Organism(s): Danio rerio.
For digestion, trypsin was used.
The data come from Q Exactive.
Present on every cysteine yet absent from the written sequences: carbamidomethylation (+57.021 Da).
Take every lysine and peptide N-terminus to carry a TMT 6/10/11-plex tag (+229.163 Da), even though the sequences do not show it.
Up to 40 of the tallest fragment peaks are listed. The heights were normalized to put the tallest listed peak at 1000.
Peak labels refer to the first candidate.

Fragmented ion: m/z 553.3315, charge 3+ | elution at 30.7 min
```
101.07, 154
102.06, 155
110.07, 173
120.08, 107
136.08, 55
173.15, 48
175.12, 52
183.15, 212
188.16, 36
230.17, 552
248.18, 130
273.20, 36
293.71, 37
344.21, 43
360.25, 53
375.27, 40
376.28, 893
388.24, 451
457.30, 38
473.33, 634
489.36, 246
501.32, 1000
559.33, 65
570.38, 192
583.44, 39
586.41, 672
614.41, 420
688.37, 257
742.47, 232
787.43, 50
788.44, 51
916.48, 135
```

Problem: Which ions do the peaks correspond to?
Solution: 101.07 (immonium Q); 102.06 (immonium E); 230.17 (intact tag); 293.71 (y3++); 360.25 (a2+); 376.28 (y1+); 388.24 (b2+); 473.33 (a3+); 489.36 (y2+); 501.32 (b3+); 586.41 (y3+); 614.41 (b4+); 742.47 (b5+)

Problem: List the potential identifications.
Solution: GTLIQEGGSPIK 0.99

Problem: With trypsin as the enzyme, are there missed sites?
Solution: No missed cleavages.

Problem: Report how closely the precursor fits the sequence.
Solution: The mass error is -5.4 ppm, as the calculated m/z is 553.3345.

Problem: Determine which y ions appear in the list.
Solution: y1, y2 and y3.